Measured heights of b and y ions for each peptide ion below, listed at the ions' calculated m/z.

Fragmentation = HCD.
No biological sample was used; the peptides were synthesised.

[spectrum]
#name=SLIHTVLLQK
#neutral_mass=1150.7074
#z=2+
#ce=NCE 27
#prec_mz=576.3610
| # | mz | INTENSITY | ion |
| ----- | ----- | ----- | ----- |
| 1 | 147.11 | 30 | y1 |
| 2 | 201.12 | 42 | b2 |
| 3 | 275.17 | 17 | y2 |
| 4 | 314.21 | 11 | b3 |
| 5 | 382.74 | 2 | b7^2 |
| 6 | 388.26 | 15 | y3 |
| 7 | 419.76 | 100 | y7^2 |
| 8 | 439.28 | 4 | b8^2 |
| 9 | 451.27 | 28 | b4 |
| 10 | 476.30 | 66 | y8^2 |
| 11 | 501.34 | 13 | y4 |
| 12 | 503.31 | 1 | b9^2 |
| 13 | 532.84 | 7 | y9^2 |
| 14 | 552.31 | 13 | b5 |
| 15 | 600.41 | 14 | y5 |
| 16 | 651.38 | 14 | b6 |
| 17 | 701.46 | 57 | y6 |
| 18 | 764.47 | 32 | b7 |
| 19 | 838.51 | 65 | y7 |
| 20 | 877.55 | 24 | b8 |
| 21 | 951.60 | 17 | y8 |
| 22 | 1005.61 | 12 | b9 |

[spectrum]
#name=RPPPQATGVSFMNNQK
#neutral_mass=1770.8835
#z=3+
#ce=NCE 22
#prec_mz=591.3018
| # | mz | INTENSITY | ion |
| ----- | ----- | ----- | ----- |
| 1 | 147.11 | 4 | y1 |
| 2 | 254.16 | 14 | b2 |
| 3 | 275.17 | 1 | y2 |
| 4 | 288.67 | 6 | b5^2 |
| 5 | 317.65 | 2 | y5^2 |
| 6 | 324.18 | 12 | b6^2 |
| 7 | 351.21 | 1 | b3 |
| 8 | 374.71 | 16 | b7^2 |
| 9 | 389.21 | 6 | y3 |
| 10 | 403.22 | 23 | b8^2 |
| 11 | 434.70 | 28 | y7^2 |
| 12 | 452.75 | 79 | b9^2 |
| 13 | 484.24 | 8 | y8^2 |
| 14 | 496.27 | 49 | b10^2 |
| 15 | 503.26 | 21 | y4 |
| 16 | 512.75 | 4 | y9^2 |
| 17 | 563.27 | 12 | y10^2 |
| 18 | 569.80 | 14 | b11^2 |
| 19 | 576.33 | 9 | b5 |
| 20 | 598.79 | 2 | y11^2 |
| 21 | 634.30 | 52 | y5 |
| 22 | 635.32 | 20 | b12^2 |
| 23 | 647.36 | 16 | b6 |
| 24 | 692.35 | 4 | b13^2 |
| 25 | 748.41 | 14 | b7 |
| 26 | 759.87 | 8 | y14^2 |
| 27 | 781.37 | 50 | y6 |
| 28 | 805.43 | 40 | b8 |
| 29 | 813.40 | 4 | b15^2 |
| 30 | 868.40 | 100 | y7 |
| 31 | 904.50 | 25 | b9 |
| 32 | 967.47 | 10 | y8 |
| 33 | 991.53 | 8 | b10 |
| 34 | 1024.49 | 23 | y9 |
| 35 | 1125.54 | 4 | y10 |
| 36 | 1196.57 | 2 | y11 |

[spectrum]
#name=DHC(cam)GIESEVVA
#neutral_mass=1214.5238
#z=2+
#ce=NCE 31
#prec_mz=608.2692
| # | mz | INTENSITY | ion |
| ----- | ----- | ----- | ----- |
| 1 | 189.12 | 47 | y2 |
| 2 | 253.09 | 4 | b2 |
| 3 | 356.64 | 3 | b6^2 |
| 4 | 400.16 | 4 | b7^2 |
| 5 | 413.12 | 5 | b3 |
| 6 | 464.68 | 17 | b8^2 |
| 7 | 470.15 | 5 | b4 |
| 8 | 514.21 | 5 | b9^2 |
| 9 | 583.23 | 17 | b5 |
| 10 | 712.27 | 25 | b6 |
| 11 | 799.30 | 9 | b7 |
| 12 | 928.35 | 100 | b8 |
| 13 | 1027.41 | 87 | b9 |
| 14 | 1126.48 | 1 | b10 |

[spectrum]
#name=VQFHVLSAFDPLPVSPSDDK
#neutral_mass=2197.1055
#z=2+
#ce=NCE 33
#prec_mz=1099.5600
| # | mz | INTENSITY | ion |
| ----- | ----- | ----- | ----- |
| 1 | 147.11 | 11 | y1 |
| 2 | 228.13 | 17 | b2 |
| 3 | 262.14 | 11 | y2 |
| 4 | 375.20 | 5 | b3 |
| 5 | 377.17 | 3 | y3 |
| 6 | 464.20 | 3 | y4 |
| 7 | 512.26 | 51 | b4 |
| 8 | 561.25 | 66 | y5 |
| 9 | 611.33 | 57 | b5 |
| 10 | 648.28 | 52 | y6 |
| 11 | 724.41 | 29 | b6 |
| 12 | 794.40 | 3 | y15^2 |
| 13 | 811.45 | 12 | b7 |
| 14 | 844.40 | 100 | y8 |
| 15 | 882.48 | 15 | b8 |
| 16 | 912.46 | 3 | y17^2 |
| 17 | 957.49 | 3 | y9 |
| 18 | 1029.55 | 11 | b9 |
| 19 | 1054.54 | 69 | y10 |
| 20 | 1144.58 | 37 | b10 |
| 21 | 1169.57 | 5 | y11 |
| 22 | 1316.64 | 5 | y12 |
| 23 | 1354.72 | 15 | b12 |
| 24 | 1387.67 | 3 | y13 |
| 25 | 1474.71 | 14 | y14 |
| 26 | 1587.79 | 6 | y15 |

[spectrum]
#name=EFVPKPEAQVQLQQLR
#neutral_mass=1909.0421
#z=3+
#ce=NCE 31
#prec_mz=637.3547
| # | mz | INTENSITY | ion |
| ----- | ----- | ----- | ----- |
| 1 | 175.12 | 14 | y1 |
| 2 | 272.66 | 3 | y4^2 |
| 3 | 277.12 | 66 | b2 |
| 4 | 288.20 | 12 | y2 |
| 5 | 329.21 | 4 | y5^2 |
| 6 | 376.19 | 9 | b3 |
| 7 | 393.24 | 4 | y6^2 |
| 8 | 416.26 | 26 | y3 |
| 9 | 442.77 | 4 | y7^2 |
| 10 | 513.77 | 2 | b9^2 |
| 11 | 544.32 | 63 | y4 |
| 12 | 655.36 | 47 | y11^2 |
| 13 | 657.40 | 93 | y5 |
| 14 | 719.41 | 14 | y12^2 |
| 15 | 767.94 | 64 | y13^2 |
| 16 | 785.46 | 100 | y6 |
| 17 | 817.47 | 26 | y14^2 |
| 18 | 884.53 | 40 | y7 |
| 19 | 898.47 | 4 | b8 |
| 20 | 1012.59 | 6 | y8 |
| 21 | 1026.53 | 14 | b9 |
| 22 | 1083.63 | 6 | y9 |
| 23 | 1125.59 | 4 | b10 |
| 24 | 1212.67 | 2 | y10 |
| 25 | 1253.65 | 1 | b11 |
| 26 | 1309.72 | 27 | y11 |

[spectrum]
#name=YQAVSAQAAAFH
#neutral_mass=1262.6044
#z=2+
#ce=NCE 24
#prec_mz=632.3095
| # | mz | INTENSITY | ion |
| ----- | ----- | ----- | ----- |
| 1 | 156.08 | 9 | y1 |
| 2 | 292.13 | 100 | b2 |
| 3 | 303.15 | 8 | y2 |
| 4 | 363.17 | 66 | b3 |
| 5 | 374.18 | 10 | y3 |
| 6 | 445.22 | 10 | y4 |
| 7 | 462.23 | 21 | b4 |
| 8 | 516.26 | 11 | y5 |
| 9 | 549.27 | 3 | b5 |
| 10 | 550.78 | 7 | y11^2 |
| 11 | 620.30 | 2 | b6 |
| 12 | 644.32 | 10 | y6 |
| 13 | 715.35 | 17 | y7 |
| 14 | 748.36 | 1 | b7 |
| 15 | 802.38 | 70 | y8 |
| 16 | 819.40 | 1 | b8 |
| 17 | 890.44 | 2 | b9 |
| 18 | 901.45 | 36 | y9 |
| 19 | 972.49 | 95 | y10 |

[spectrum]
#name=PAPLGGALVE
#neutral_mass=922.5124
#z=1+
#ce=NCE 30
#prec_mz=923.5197
| # | mz | INTENSITY | ion |
| ----- | ----- | ----- | ----- |
| 1 | 169.10 | 24 | b2 |
| 2 | 247.13 | 5 | y2 |
| 3 | 266.15 | 29 | b3 |
| 4 | 379.23 | 35 | b4 |
| 5 | 436.26 | 30 | b5 |
| 6 | 493.28 | 23 | b6 |
| 7 | 545.29 | 5 | y6 |
| 8 | 564.31 | 84 | b7 |
| 9 | 677.40 | 95 | b8 |
| 10 | 755.43 | 100 | y8 |
| 11 | 776.47 | 48 | b9 |
| 12 | 826.47 | 11 | y9 |

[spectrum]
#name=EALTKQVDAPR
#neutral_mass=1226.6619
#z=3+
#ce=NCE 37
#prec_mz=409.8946
| # | mz | INTENSITY | ion |
| ----- | ----- | ----- | ----- |
| 1 | 136.59 | 2 | y2^2 |
| 2 | 175.12 | 42 | y1 |
| 3 | 201.09 | 6 | b2 |
| 4 | 272.17 | 33 | y2 |
| 5 | 343.21 | 100 | y3 |
| 6 | 407.23 | 6 | y7^2 |
| 7 | 457.76 | 2 | y8^2 |
| 8 | 458.24 | 58 | y4 |
| 9 | 557.30 | 34 | y5 |
| 10 | 685.36 | 41 | y6 |
| 11 | 813.46 | 6 | y7 |
| 12 | 914.51 | 2 | y8 |

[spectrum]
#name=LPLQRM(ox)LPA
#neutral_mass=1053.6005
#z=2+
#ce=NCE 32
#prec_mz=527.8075
| # | mz | INTENSITY | ion |
| ----- | ----- | ----- | ----- |
| 1 | 187.11 | 88 | y2 |
| 2 | 211.14 | 22 | b2 |
| 3 | 378.22 | 34 | b6^2 |
| 4 | 434.76 | 13 | b7^2 |
| 5 | 471.27 | 100 | y8^2 |
| 6 | 603.33 | 11 | y5 |
| 7 | 731.39 | 16 | y6 |
| 8 | 755.42 | 26 | b6 |
| 9 | 844.47 | 26 | y7 |
| 10 | 868.51 | 34 | b7 |
| 11 | 941.52 | 20 | y8 |